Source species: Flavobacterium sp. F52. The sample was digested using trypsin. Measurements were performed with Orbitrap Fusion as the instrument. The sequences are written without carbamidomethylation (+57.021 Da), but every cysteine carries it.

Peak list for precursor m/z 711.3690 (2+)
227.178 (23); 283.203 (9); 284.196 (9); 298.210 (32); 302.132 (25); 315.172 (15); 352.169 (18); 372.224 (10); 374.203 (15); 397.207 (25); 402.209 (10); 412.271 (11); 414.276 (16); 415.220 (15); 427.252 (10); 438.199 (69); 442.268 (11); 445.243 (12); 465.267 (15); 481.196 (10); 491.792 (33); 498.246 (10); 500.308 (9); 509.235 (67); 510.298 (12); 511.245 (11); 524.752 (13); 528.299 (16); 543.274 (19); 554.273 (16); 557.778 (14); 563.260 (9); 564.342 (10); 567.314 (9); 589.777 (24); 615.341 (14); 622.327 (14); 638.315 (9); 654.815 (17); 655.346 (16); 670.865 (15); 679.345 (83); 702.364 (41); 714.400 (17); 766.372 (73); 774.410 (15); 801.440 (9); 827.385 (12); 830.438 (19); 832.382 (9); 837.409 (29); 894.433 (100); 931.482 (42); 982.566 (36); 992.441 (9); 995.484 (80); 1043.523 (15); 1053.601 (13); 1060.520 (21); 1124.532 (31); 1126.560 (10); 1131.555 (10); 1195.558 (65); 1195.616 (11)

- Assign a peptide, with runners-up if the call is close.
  {"IIAETGASGIASM(+15.99)GK": "99%"}

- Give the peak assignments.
  894.433 is y(10)+; 679.345 is y(7)+; 995.484 is y(11)+; 766.372 is y(8)+; 438.199 is y(4)+; 509.235 is y(5)+; 1195.558 is y(13)+; 931.482 is y(11)-CH4SO+; 702.364 is parent-H2O++; 298.210 is b(3)+; 1124.532 is y(12)+; 837.409 is y(9)+; 302.132 is internal AET; 589.777 is y(13)-NH3++; 227.178 is b(2)+; 1060.520 is y(12)-CH4SO+; 830.438 is y(10)-CH4SO+; 654.815 is y(14)++; 528.299 is b(5)+; 374.203 is y(4)-CH4SO+; 415.220 is internal IAET; 622.327 is y(6)+; 615.341 is y(7)-CH4SO+; 510.298 is b(5)-H2O+; 427.252 is b(4)+; 498.246 is y(11)++; 1131.555 is y(13)-CH4SO+; 500.308 is a(5)+; 567.314 is b(6)-H2O+